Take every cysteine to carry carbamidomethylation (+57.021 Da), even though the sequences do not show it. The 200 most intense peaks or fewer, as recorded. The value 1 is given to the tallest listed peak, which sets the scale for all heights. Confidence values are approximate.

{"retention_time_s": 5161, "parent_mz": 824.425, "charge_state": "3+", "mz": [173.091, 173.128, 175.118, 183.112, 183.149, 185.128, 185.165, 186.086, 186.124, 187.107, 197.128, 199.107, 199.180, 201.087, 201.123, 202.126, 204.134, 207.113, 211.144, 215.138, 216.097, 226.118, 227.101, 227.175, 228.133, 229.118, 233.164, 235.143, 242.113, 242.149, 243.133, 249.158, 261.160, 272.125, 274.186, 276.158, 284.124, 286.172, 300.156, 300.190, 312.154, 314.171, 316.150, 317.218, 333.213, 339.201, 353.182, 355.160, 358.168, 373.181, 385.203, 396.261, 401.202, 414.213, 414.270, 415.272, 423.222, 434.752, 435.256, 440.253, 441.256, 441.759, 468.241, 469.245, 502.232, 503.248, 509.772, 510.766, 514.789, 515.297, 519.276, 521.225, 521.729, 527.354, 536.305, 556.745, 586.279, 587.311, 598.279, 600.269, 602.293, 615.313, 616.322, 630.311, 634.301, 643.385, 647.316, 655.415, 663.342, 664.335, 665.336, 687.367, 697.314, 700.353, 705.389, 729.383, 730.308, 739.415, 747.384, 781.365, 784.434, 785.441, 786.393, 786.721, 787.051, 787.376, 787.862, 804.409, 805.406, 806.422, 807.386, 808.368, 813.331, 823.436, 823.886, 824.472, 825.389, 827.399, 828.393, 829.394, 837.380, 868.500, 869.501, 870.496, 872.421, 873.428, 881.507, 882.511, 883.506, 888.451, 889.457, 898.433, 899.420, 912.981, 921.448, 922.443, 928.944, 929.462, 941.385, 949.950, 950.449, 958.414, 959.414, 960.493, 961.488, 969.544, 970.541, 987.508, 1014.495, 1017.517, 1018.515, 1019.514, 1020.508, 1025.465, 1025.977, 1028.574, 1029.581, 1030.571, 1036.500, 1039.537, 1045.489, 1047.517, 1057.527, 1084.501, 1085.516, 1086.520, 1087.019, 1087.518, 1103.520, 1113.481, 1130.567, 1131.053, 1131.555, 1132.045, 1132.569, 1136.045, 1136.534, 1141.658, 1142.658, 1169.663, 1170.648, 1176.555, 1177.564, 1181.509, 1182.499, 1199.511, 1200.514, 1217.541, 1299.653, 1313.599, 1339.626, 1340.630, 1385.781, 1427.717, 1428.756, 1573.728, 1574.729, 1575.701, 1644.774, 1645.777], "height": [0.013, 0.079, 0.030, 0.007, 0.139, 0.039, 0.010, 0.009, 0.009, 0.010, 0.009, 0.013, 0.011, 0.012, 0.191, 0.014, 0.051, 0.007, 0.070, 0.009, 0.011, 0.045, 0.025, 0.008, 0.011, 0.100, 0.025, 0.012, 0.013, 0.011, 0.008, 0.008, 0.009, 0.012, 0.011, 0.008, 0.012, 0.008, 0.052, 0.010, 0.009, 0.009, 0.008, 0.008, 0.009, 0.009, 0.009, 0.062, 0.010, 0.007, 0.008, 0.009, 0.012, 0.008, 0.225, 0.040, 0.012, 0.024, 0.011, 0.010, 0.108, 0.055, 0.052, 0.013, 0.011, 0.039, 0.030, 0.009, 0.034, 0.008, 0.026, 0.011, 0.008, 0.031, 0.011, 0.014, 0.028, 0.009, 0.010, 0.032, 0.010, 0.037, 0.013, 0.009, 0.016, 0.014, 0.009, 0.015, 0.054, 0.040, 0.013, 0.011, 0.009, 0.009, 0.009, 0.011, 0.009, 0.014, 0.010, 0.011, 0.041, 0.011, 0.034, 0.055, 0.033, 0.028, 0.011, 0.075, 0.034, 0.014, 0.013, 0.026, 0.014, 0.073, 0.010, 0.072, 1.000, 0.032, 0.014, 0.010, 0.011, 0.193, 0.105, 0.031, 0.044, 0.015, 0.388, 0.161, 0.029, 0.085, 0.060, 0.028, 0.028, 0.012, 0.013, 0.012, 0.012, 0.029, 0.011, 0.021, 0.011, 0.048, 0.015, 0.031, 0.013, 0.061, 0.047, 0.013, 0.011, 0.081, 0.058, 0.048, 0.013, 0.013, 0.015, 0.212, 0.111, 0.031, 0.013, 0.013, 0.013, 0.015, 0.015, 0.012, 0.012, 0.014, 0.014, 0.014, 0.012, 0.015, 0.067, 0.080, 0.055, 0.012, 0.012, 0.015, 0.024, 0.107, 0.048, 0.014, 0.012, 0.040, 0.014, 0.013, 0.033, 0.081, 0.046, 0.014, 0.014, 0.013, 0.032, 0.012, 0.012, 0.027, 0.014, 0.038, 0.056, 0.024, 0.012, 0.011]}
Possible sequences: {"DIATNAENETASIIFPEQLPLGK": "99%"}
Modified residues: none
Formula: C109H175N27O38
Theoretical neutral mass: 2470.2591 Da
Backbone bonds with an ion: 13 of 22
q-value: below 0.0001
Stretches of unproven order: D1-I2, N5-A6, E7-E9, T10-I13, P16-E17, G22-K23
Ions assigned: 173.091 int. AT | 183.149 int. LP-28 | 186.086 int. NA | 186.124 y2-18 | 187.107 y2-17 | 199.107 int. PE-28 | 199.180 int. II-28 | 201.087 int. AE | 201.123 a2 | 202.126 a2 13C | 204.134 y2 | 211.144 int. LP | 216.097 int. TN | 227.101 int. PE | 227.175 int. II | 229.118 b2 | 233.164 int. IF-28 | 242.149 int. QL | 261.160 int. IF | 300.156 b3 | 300.190 y3-17 | 317.218 y3 | 339.201 int. QLP | 355.160 int. PEQ | 396.261 y4-18 | 401.202 b4 | 414.270 y4 | 415.272 y4 13C | 441.256 y8^2 | 441.759 y8^2 13C | 468.241 int. PEQL | 469.245 int. PEQL 13C | 514.789 y9^2 | 527.354 y5 | 586.279 b6 | 655.415 y6 | 697.314 b7-18 | 881.507 y8 | 882.511 y8 13C | 941.385 b9-17 | 958.414 b9 | 959.414 b9 13C | 1028.574 y9 | 1029.581 y9 13C | 1141.658 y10 | 1142.658 y10 13C | 1199.511 b12-18 | 1200.514 b12-18 13C | 1573.728 b15-17 | 1574.729 b15-17 13C
Probably mixed in: LAEALTATASQLESLTPQLINAGR/3 at m/z 823.45, with 175.118 y1 | 185.128 b2 | 314.171 b3 | 643.385 y6 | 868.500 y8 | 969.544 y9 | 1169.663 y11

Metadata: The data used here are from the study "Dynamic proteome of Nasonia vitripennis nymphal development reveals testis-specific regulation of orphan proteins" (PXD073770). Sample from Nasonia vitripennis. The protein sample was treated with trypsin for digestion. Spectra from Q Exactive HF.